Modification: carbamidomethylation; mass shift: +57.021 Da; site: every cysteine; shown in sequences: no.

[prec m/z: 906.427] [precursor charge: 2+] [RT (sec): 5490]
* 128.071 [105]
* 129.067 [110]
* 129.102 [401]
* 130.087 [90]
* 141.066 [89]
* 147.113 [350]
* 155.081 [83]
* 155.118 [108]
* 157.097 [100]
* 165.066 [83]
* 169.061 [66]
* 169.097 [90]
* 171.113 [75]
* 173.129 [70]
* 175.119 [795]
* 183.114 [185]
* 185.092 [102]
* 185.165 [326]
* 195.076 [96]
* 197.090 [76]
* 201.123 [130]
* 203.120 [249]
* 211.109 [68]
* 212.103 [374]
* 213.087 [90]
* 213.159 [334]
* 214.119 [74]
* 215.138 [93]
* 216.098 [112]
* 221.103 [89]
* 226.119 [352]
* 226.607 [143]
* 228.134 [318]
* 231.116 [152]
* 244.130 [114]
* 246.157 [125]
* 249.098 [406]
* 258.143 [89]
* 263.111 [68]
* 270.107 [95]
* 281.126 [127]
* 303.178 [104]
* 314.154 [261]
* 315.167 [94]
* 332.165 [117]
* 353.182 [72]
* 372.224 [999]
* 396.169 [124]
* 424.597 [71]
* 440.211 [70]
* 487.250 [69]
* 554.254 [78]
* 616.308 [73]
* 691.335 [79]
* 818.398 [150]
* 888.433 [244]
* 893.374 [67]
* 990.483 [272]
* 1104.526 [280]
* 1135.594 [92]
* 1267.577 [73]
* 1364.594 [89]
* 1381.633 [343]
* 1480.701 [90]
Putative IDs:
#1 VMTVNYNTAGELSEGAR (0.90)
Chemical formula: C75H122N22O28S
Explained intensity: 29%
Backbone bonds with an ion: 9 of 16
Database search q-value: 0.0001
Neutral mass: 1810.839 Da
Order not fixed by the main ion series: V1-M2, N5-Y6, T8-A9, G10-E14
Fragment ions: 175.119 -> y1, 1381.633 -> y13, 1104.526 -> y11, 990.483 -> y10, 314.154 -> b3-H2O, 203.120 -> a2, 231.116 -> b2, 818.398 -> y8, 246.157 -> y2, 332.165 -> b3, 303.178 -> y3, 315.167 -> internal-TVN, 1480.701 -> y14, 1364.594 -> y13-NH3

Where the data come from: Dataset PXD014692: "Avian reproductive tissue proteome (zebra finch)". Sample from Taeniopygia guttata. Gonads dounced in RIPA buffer, 150 µg protein run on NuPAGE gel, 4 molecular-weight fractions per sample, in-gel trypsin digestion, StageTip desalting; EASY-nLC 1200 C18 215-min gradient, Q Exactive HF Top20 DDA, MaxQuant LFQ. Sample conditions: run type: fraction series; extract: RIPA buffer protein extract, SDS-PAGE in-gel tryptic digest. Protease: trypsin. Fragment ions were generated by HCD.